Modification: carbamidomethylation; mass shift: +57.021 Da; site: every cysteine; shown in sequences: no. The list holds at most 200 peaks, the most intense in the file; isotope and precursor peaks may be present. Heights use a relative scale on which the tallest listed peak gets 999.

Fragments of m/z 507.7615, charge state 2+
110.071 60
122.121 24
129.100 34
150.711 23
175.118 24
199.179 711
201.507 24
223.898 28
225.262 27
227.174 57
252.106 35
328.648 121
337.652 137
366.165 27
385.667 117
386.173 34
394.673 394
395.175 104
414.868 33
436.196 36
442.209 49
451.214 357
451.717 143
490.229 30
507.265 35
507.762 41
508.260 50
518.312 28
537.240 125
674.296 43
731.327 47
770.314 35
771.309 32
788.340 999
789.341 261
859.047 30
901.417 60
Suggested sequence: IIGGHTCTR
Match probability: 99%
Monoisotopic mass: 1013.5076 Da
Error: +0.8 ppm
Cleavages seen: 7 of 8
Protein match: Kallikrein-14 (KLK14, Q9P0G3)
Protein's organism: Homo sapiens
Neutral mass: 1013.508 Da
Order taken from the database: C7-T8
What each peak is:
immonium H	110.071
y1	175.118
a2	199.179
b2	227.174
internal GGH	252.106
y5-H2O++	328.648
y5++	337.652
y6++	366.165
y7-H2O++	385.667
y7++	394.673
y7++ isotope	395.175
y3	436.196
y8-H2O++	442.209
y8++	451.214
y8++ isotope	451.717
y4	537.240
y5	674.296
y7	788.340
y7 isotope	789.341
y8	901.417

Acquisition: The sample originates from Homo sapiens. Peptides were produced with trypsin as the protease. Fragmentation used: HCD.